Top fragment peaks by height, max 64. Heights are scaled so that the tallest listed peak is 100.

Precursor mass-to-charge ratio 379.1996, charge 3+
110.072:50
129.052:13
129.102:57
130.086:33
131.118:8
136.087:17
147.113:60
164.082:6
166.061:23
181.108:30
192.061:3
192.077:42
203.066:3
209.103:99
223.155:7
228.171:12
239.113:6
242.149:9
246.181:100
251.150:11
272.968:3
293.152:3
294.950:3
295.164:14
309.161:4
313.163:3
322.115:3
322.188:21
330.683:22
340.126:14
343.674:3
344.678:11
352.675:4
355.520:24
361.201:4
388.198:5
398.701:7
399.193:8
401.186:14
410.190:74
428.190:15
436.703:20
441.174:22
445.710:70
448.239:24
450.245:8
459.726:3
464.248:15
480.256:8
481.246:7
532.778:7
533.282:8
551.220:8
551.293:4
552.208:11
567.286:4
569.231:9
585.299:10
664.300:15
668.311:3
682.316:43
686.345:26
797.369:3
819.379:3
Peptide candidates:
- AHLQTHSDVK [99%]
Molecular formula: C48H78N16O16
Theoretical neutral mass: 1134.5782 Da
Explained intensity: 68%
Bond coverage: 9 of 9
Observed mass: 1134.577 Da
Peak labels:
y_2 246.181
b_2 209.103
b_8²⁺ 445.710
y_1 147.113
y_1-H2O 129.102
imm. H 110.072
y_1-NH3 130.086
y_3²⁺ 181.108
y_6 686.345
y_4 448.239
y_9³⁺ 355.520
internal THSD 441.174
b_3 322.188
b_8-H2O²⁺ 436.703
y_8²⁺ 464.248
internal HSD 340.126
y_2-H2O 228.171
internal HL 251.150
b_6²⁺ 344.678
y_5 585.299
internal LQ 242.149
internal HLQT 480.256
y_7-NH3²⁺ 399.193
b_4 450.245
b_5-H2O 533.282
y_9²⁺ 532.778
internal HL-CO 223.155
y_7-H2O²⁺ 398.701
internal TH 239.113
b_7²⁺ 388.198
b_5 551.293
y_5-H2O 567.286
y_5²⁺ 293.152
y_6²⁺ 343.674
y_7-NH3 797.369
internal SD 203.066
internal HSD-H2O 322.115

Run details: In terms of species, the sample is from Homo sapiens. Digestion: trypsin. The peptide ions were fragmented by HCD.